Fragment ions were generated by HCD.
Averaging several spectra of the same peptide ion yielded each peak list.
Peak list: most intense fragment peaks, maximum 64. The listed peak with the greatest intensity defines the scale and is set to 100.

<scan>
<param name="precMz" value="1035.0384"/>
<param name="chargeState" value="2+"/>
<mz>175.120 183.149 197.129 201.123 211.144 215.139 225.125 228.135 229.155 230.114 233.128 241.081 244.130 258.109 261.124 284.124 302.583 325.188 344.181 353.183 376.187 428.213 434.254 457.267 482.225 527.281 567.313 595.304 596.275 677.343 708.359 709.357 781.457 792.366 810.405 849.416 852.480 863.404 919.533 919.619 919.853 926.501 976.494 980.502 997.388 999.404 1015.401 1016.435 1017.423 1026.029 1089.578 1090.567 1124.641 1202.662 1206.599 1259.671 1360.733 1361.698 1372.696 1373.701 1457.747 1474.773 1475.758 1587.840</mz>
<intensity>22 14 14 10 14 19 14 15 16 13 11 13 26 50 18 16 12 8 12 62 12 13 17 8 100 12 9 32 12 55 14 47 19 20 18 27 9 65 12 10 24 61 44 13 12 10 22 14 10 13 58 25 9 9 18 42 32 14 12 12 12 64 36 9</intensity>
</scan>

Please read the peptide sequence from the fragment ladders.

The precursor m/z of 1035.0384 at charge 2+ translates to a neutral mass of 2068.062 Da.

y ladder as read from the C-terminus, with water plus a proton (19.018) as the base:
y1 175.120: +156.102 = R
y3 434.254: +259.134 = a mass that would fit K + M
y? 677.343: +243.089 = a mass that would fit D + Q, or E + N, or G + W
y? 792.366: +115.023 = tentatively D
y? 863.404: +71.038 = A
y? 976.494: +113.090 = L/I
y? 1089.578: +113.084 = L/I
y? 1202.662: +113.084 = L/I
y? 1259.671: +57.009 = G
y? 1360.733: +101.062 = T
y? 1474.773: +114.040 = N
y? 1587.840: +113.067 = L/I
The whole peptide (MH+) lies 481.23 above the last y ion, matching a gap that this step does not resolve

b-ion ladder, read starting at the N-terminus, from a single proton (1.007):
b? 225.125: +224.118 = a gap that this step does not resolve
b? 353.183: +128.058 = Q
b? 482.225: +129.042 = E
b? 595.304: +113.079 = L/I
b? 709.357: +114.053 = N
b? 810.405: +101.048 = T
b? 980.502: +170.097 = a mass that would fit A + V, or G + L/I

Putting the steps together: (224.118 Da)QELNTGLLLA(115.023 Da)(243.089 Da)(259.134 Da)R. This is not a full sequence. Each L may be isoleucine.

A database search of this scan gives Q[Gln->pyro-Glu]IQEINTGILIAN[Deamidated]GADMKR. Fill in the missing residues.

224.118 Da is Q[Gln->pyro-Glu]I, whose residues add up to 224.116.
115.023 Da is N[Deamidated], whose residues add up to 115.027.
243.089 Da is GAD, whose residues add up to 243.086.
259.134 Da is MK, whose residues add up to 259.135.
Peptide mass: 2068.062 Da (calculated).

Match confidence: firm, 99%
Peak annotations:
| m/z | ion |
|---|---|
| 482.225 | b4 |
| 863.404 | y8 |
| 1474.773 | y14 |
| 353.183 | b3 |
| 1089.578 | y10 |
| 677.343 | y6 |
| 258.109 | internal-QE |
| 709.357 | b6 |
| 976.494 | y9 |
| 1259.671 | y12 |
| 1475.758 | y14 13C |
| 595.304 | b5 |
| 1360.733 | y13 |
| 849.416 | b8-18 |
| 1090.567 | y10 13C |
| 175.120 | y1 |
| 792.366 | y7 |
| 810.405 | b7 |
| 434.254 | y3 |
| 228.135 | internal-IN |
| 225.125 | b2 |
| 197.129 | a2 |
| 230.114 | internal-QE-28 |
| 980.502 | b9 |
| 1026.029 | prec-18^2 |
| 1457.747 | y14-17 |
| 1202.662 | y11 |
| 567.313 | a5 |
| 1587.840 | y15 |
| 325.188 | a3 |